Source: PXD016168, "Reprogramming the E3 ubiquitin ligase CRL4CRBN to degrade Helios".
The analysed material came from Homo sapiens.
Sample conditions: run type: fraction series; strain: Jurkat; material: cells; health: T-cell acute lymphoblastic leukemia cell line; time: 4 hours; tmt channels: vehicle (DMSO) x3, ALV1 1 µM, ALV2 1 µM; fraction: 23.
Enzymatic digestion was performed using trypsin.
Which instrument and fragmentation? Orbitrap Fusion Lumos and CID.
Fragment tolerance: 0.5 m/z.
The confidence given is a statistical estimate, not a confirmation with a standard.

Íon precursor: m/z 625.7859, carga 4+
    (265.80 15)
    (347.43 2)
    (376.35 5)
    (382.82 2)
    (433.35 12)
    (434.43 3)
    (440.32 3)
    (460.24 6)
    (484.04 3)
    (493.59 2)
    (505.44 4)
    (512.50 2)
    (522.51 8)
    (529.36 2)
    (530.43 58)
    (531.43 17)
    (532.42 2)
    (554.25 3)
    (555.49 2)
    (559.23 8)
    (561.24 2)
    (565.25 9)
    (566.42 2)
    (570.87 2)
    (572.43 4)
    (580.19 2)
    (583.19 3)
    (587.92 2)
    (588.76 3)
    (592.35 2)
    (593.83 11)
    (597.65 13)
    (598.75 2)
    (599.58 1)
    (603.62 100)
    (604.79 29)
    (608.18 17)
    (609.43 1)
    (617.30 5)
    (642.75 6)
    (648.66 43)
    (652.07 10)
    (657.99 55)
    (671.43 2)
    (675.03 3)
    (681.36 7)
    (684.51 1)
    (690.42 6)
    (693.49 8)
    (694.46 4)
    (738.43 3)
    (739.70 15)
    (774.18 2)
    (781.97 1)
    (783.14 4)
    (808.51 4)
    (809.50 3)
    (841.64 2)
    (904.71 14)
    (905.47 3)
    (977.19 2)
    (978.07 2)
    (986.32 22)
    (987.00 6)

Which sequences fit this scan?
(tmt)-DDYDRDGNC(cam)HSQDYPGK(tmt) - 99%

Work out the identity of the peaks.
603.62 b13+++, 530.43 y3+, 657.99 b14+++, 986.32 b14++, 531.43 y3+ 13C, 265.80 y3++, 739.70 b10++, 904.71 b13++, 433.35 y2+, 565.25 b12+++, 693.49 y4+, 460.24 b2+, 376.35 y1+, 783.14 b11++, 694.46 y4+ 13C, 505.44 b6++, 808.51 y5+, 434.43 y2+ 13C, 738.43 b4+

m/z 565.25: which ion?
The m/z 565.25 peak is b12+++, meaning the first 12 residues (DDYDRDGNCHSQ), charge 3+.

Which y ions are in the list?
y1, y2, y3, y4 and y5.

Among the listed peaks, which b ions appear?
b2, b4, b6, b10, b11, b12, b13 and b14.